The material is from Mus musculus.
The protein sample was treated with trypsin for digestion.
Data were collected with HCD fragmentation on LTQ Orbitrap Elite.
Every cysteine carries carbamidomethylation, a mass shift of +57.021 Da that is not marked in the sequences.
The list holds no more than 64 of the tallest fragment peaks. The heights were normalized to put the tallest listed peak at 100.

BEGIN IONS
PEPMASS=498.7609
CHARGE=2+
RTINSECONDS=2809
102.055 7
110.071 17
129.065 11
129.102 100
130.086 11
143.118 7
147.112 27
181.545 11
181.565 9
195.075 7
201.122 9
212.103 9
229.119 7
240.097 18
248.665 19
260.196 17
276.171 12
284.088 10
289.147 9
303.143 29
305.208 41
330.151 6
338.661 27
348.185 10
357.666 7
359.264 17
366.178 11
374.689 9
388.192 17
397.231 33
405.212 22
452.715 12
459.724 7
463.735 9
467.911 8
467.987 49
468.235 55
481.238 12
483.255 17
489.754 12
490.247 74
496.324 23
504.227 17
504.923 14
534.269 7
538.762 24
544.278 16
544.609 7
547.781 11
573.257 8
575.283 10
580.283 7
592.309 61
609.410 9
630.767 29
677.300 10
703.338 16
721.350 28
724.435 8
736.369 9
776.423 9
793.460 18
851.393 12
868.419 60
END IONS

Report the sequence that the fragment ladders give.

Precursor (2+) at m/z 498.7609: neutral mass 995.507 Da.

y ions: C-terminus first, starting mass water plus a proton (19.018):
y1 147.112: +128.094 = K
y3 348.185: +201.073 = perhaps N + S (order unknown)
y5 592.309: +244.124 = perhaps F + P, or L/I + M (order unknown)
y6 721.350: +129.041 = E
y7 868.419: +147.069 = F
Delta mass, final y ion to intact peptide (MH+): 128.10 = K

Starting from a proton (1.007), the b series reads from the N-terminus:
b2 276.171: +275.164 = perhaps F + K (order unknown)
b3 405.212: +129.041 = E
b(n) 736.369: +331.157 = a stretch of undetermined residues
What is left from the last b ion to MH+ less water: 242.13 = perhaps E + L/I, or K + N (order unknown)

The complement of y 348.185 lies 87.03 from b 736.369: S
The complement of y 147.112 lies 114.04 from b 736.369: N

Combined: KFE[gap 244.124]SNK. These steps give only the mass of each gap.

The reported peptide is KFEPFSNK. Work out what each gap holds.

- PF: calculated 244.121, observed 244.124
Peptide mass: 995.508 Da (calculated).

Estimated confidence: 0.99
Ions assigned: 147.112 (y1); 348.185 (y3); 592.309 (y5); 721.350 (y6); 868.419 (y7); 276.171 (b2); 405.212 (b3); 736.369 (b6); 129.102 (y1-H2O); 130.086 (y1-NH3); 575.283 (y5-NH3); 703.338 (y6-H2O); 851.393 (y7-NH3); 388.192 (b3-NH3); 489.754 (precursor-H2O(2+)); 490.247 (precursor-NH3(2+)); 102.055 (immonium E)